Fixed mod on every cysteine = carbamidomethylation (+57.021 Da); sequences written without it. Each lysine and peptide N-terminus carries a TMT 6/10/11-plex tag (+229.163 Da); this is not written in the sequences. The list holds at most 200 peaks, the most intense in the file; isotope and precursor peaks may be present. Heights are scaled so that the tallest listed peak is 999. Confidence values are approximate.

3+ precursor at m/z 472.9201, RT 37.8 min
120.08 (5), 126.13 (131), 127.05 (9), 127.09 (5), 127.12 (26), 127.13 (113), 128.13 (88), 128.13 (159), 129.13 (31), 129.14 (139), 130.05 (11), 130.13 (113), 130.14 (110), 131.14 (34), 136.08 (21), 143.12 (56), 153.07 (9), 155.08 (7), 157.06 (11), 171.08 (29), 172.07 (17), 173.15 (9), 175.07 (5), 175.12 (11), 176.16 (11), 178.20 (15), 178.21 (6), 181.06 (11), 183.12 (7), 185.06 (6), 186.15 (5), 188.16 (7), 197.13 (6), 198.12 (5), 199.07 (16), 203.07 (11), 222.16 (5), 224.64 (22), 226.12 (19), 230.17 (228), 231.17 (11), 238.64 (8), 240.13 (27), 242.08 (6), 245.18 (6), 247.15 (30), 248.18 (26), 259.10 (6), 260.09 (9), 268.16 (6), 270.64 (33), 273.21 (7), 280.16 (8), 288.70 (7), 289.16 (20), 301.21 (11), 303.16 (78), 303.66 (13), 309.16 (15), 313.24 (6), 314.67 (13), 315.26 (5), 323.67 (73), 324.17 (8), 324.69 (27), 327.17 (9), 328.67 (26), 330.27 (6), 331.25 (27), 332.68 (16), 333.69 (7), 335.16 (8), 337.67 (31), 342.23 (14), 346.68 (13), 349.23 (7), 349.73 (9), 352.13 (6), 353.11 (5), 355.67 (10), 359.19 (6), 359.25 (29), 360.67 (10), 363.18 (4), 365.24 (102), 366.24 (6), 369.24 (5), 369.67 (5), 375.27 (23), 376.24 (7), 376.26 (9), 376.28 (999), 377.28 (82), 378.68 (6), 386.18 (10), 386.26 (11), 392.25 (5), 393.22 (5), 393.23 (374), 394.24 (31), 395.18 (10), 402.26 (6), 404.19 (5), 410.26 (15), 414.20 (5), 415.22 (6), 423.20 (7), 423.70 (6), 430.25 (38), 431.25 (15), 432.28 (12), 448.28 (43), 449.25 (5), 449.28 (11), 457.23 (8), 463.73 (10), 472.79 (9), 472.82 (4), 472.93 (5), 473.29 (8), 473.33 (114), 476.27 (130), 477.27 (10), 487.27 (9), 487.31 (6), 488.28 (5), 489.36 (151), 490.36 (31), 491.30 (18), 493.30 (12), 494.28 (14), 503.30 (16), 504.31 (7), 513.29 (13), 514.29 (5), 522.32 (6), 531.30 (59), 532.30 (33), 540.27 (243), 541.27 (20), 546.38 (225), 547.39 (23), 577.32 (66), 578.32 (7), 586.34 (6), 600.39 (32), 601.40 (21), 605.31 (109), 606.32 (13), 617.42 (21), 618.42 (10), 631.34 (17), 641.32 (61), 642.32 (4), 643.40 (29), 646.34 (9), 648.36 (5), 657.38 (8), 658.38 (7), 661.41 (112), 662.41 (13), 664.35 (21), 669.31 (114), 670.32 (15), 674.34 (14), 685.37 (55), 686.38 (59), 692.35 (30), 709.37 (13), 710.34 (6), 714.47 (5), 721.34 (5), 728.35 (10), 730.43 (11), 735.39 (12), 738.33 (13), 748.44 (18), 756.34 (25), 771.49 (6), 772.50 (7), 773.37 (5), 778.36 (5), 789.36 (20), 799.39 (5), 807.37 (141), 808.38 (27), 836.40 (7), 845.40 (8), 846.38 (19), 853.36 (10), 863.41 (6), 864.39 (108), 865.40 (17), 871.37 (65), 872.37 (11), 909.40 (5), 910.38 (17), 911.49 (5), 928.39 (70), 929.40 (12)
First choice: YM(ox)ESDGIK (secure)
Chemical formula: C56[13C]8H103N11[15N]2O20S
Monoisotopic mass: 1415.7372 Da
Precursor error: +0.9 ppm
Share of listed intensity explained: 70%
From protein: Carbamoyl-phosphate synthase [ammonia], mitochondrial (Cps1, Q8C196)
Protein positions: 120-127
Organism: Mus musculus
Neutral mass: 1415.738 Da
Residues whose order the peaks leave open: none
Peak identities:
126.13,reporter ion
127.12,reporter ion
127.13,reporter ion
128.13,reporter ion
128.13,reporter ion
129.13,reporter ion
129.14,reporter ion
130.13,reporter ion
130.14,reporter ion
131.14,reporter ion
136.08,Imm-Y
175.07,internal SD-CO
185.06,internal SD-H2O
203.07,internal SD
230.17,tag ion
231.17,tag ion isotope
242.08,internal SDG-H2O
245.18,y2²⁺
260.09,internal SDG
359.25,y1-NH3
365.24,a1
366.24,a1 isotope
376.28,y1
377.28,y1 isotope
393.23,b1
394.24,b1 isotope
476.27,b2-CH4SO
477.27,b2-CH4SO isotope
489.36,y2
490.36,y2 isotope
540.27,b2
541.27,b2 isotope
546.38,y3
547.39,y3 isotope
605.31,b3-CH4SO
606.32,b3-CH4SO isotope
641.32,a3
642.32,a3 isotope
643.40,y4-H2O
661.41,y4
662.41,y4 isotope
669.31,b3
670.32,b3 isotope
692.35,b4-CH4SO
728.35,a4
730.43,y5-H2O
738.33,b4-H2O
748.44,y5
756.34,b4
807.37,b5-CH4SO
808.38,b5-CH4SO isotope
853.36,b5-H2O
864.39,b6-CH4SO
865.40,b6-CH4SO isotope
871.37,b5
872.37,b5 isotope
910.38,b6-H2O
928.39,b6
929.40,b6 isotope

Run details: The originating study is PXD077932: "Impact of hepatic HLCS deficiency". The sample comes from Mus musculus. Recorded for this sample: run type: fraction series; material: liver; genotype: Hlcs floxed; time: 24 h fasted; tmt mix: eGFP-injected control and iCre-injected Hlcs liver knockout; fraction: 13. Peptides were produced with trypsin as the protease. Note that the data were acquired on Orbitrap Fusion Lumos with HCD fragmentation.